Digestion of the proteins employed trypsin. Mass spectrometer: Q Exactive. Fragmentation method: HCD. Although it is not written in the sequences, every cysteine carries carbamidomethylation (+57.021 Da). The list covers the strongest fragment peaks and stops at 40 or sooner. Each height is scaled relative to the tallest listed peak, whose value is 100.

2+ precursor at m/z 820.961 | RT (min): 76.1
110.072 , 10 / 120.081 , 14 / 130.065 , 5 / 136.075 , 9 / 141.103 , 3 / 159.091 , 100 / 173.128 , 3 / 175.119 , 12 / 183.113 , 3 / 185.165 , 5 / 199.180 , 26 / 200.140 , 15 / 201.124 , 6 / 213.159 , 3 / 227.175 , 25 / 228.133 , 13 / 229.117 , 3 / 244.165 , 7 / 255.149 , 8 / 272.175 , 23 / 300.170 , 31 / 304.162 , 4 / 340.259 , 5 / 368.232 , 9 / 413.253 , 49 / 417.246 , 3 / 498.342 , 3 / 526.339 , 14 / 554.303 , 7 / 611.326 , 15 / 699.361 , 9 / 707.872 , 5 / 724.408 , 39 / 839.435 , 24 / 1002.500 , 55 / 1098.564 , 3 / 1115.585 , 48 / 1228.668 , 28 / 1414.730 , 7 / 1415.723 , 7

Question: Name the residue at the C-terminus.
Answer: The residue is arginine (R).

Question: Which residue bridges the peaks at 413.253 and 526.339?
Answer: A residue mass of 113.084, that of leucine or isoleucine (L/I), matches the observed gap of 113.086.

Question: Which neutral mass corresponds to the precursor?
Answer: That works out to 1639.907 Da: (m/z − 1.00728) × 2.

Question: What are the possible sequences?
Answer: LLWLLYDLGHLER
Reliability: high, 99%

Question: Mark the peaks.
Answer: 159.091 = Imm-W | 1002.500 = y8 | 413.253 = b3 | 1115.585 = y9 | 724.408 = y6 | 300.170 = LW internal | 1228.668 = y10 | 199.180 = a2 | 227.175 = b2 | 839.435 = y7 | 272.175 = LW-CO internal | 611.326 = y5 | 526.339 = b4 | 175.119 = y1 | 110.072 = Imm-H | 136.075 = Imm-Y | 699.361 = y11-NH3 2+ | 554.303 = y4 | 201.124 = DL-CO internal | 707.872 = y11 2+ | 304.162 = y2 | 417.246 = y3 | 498.342 = a4 | 229.117 = DL internal | 1098.564 = y9-NH3

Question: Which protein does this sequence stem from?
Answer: Menin (MEN1, O00255), residues 263 to 275.